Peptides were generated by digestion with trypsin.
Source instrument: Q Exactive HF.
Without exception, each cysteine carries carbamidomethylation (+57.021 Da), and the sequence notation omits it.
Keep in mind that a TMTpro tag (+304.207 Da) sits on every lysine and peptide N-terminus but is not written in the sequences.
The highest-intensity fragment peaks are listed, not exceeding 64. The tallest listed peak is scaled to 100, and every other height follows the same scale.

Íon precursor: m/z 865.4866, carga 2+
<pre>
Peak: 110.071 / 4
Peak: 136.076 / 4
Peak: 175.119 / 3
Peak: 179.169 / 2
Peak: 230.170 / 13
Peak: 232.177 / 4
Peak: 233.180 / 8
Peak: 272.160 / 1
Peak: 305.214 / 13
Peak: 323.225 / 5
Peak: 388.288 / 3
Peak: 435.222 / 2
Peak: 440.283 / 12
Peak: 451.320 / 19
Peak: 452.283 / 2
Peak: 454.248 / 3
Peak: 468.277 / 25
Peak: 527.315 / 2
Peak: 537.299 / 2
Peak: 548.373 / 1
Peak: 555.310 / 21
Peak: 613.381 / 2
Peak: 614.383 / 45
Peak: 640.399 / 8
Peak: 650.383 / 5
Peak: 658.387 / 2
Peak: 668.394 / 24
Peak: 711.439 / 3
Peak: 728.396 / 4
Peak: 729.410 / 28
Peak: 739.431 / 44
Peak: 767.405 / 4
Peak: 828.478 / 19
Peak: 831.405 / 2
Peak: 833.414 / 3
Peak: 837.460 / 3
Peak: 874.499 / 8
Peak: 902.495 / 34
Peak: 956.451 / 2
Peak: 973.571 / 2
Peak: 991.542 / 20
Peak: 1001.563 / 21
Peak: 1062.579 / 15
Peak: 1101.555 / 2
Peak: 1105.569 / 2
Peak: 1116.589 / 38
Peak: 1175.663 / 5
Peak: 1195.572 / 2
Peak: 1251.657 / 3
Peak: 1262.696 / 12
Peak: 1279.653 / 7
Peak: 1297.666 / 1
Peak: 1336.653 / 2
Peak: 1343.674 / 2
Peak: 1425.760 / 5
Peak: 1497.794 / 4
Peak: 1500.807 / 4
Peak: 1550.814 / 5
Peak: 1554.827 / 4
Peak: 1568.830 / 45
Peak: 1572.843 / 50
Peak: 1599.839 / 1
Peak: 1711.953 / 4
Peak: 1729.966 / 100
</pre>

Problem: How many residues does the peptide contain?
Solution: Length: 9 residues.

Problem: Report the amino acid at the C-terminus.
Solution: Lysine, K.

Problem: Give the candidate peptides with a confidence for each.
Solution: {"YSLAYVDYK": "99%"}

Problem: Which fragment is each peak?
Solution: 451.320: y1, 614.383: y2, 729.410: y3, 828.478: y4, 991.542: y5, 1062.579: y6, 1175.663: y7, 1262.696: y8, 468.277: b1, 555.310: b2, 668.394: b3, 739.431: b4, 902.495: b5, 1001.563: b6, 1116.589: b7, 1279.653: b8, 537.299: b2-H2O, 650.383: b3-H2O, 440.283: a1, 527.315: a2, 640.399: a3, 711.439: a4, 874.499: a5, 973.571: a6, 1251.657: a8, 1729.966: prec, 272.160: int. SLA, 435.222: int. SLAY, 136.076: imm. Y, 305.214: intact tag